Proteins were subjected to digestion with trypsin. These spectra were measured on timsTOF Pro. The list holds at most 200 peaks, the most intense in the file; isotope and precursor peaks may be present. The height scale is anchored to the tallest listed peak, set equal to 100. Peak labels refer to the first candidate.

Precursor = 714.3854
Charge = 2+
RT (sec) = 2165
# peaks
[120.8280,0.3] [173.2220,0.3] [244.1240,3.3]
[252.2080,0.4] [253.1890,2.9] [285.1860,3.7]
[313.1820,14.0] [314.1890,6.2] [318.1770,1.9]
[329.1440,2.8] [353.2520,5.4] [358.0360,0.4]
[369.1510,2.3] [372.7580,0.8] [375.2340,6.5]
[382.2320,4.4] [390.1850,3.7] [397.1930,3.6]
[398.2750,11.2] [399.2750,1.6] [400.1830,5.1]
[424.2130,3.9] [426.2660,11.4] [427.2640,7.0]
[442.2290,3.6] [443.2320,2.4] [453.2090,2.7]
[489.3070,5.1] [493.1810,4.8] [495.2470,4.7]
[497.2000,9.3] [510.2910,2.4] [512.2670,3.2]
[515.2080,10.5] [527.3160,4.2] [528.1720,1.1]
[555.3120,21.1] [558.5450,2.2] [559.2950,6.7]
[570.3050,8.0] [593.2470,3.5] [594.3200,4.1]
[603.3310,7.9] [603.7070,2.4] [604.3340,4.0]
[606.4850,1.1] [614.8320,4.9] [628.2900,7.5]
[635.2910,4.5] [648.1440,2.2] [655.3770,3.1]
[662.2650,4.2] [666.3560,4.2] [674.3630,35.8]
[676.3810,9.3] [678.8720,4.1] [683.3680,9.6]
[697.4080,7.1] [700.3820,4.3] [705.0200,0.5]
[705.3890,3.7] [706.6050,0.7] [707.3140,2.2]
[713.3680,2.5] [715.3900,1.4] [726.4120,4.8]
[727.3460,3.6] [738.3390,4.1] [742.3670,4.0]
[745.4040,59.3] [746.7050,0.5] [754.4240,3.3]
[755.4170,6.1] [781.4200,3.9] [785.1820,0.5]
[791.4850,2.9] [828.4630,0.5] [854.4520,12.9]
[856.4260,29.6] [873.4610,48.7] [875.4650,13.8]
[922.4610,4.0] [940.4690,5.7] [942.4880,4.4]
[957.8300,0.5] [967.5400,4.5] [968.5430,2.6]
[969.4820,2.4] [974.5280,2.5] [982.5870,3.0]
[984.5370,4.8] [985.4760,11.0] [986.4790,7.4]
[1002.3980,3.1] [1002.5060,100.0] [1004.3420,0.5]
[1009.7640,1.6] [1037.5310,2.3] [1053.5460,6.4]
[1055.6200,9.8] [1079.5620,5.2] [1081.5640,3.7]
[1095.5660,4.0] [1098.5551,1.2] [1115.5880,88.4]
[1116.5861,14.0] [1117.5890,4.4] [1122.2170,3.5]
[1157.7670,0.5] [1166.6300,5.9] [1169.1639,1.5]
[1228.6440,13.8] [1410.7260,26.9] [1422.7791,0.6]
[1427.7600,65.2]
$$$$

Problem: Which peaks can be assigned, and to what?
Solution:
- 603.3310: y5
- 674.3630: y6
- 745.4040: y7
- 873.4610: y8
- 1002.5060: y9
- 1115.5880: y10
- 614.8320: y11++
- 678.8720: y13++
- 313.1820: b4
- 426.2660: b5
- 555.3120: b6
- 683.3680: b7
- 940.4690: b10
- 1053.5460: b11
- 1166.6300: b12
- 244.1240: y2-H2O
- 856.4260: y8-NH3
- 985.4760: y9-NH3
- 1098.5551: y10-NH3
- 666.3560: b7-NH3
- 922.4610: b10-H2O
- 398.2750: a5
- 527.3160: a6
- 655.3770: a7
- 705.3890: prec-H2O++
- 1427.7600: prec
- 329.1440: internal EQA
- 400.1830: internal EQAA
- 442.2290: internal LEQA
- 399.2750: a5 13C
- 604.3340: y5 13C
- 986.4790: y9-NH3 13C
- 1116.5861: y10 13C
- 1117.5890: y10 13C2

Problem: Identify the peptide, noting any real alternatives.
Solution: AGALLEQAADLIDK - confident, 99%

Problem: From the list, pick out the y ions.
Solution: y5, y6, y7, y8, y9, y10, y11 and y13.

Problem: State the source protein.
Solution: T-complex protein 1 subunit epsilon (PDIGIT_LOCUS5019, A0A9W4XNY2), residues 118 to 131.

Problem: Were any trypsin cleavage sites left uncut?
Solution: No missed cleavages.

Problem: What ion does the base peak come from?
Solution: The signal at m/z 1002.5060 corresponds to y9, namely the last 9 residues (EQAADLIDK), charge 1+.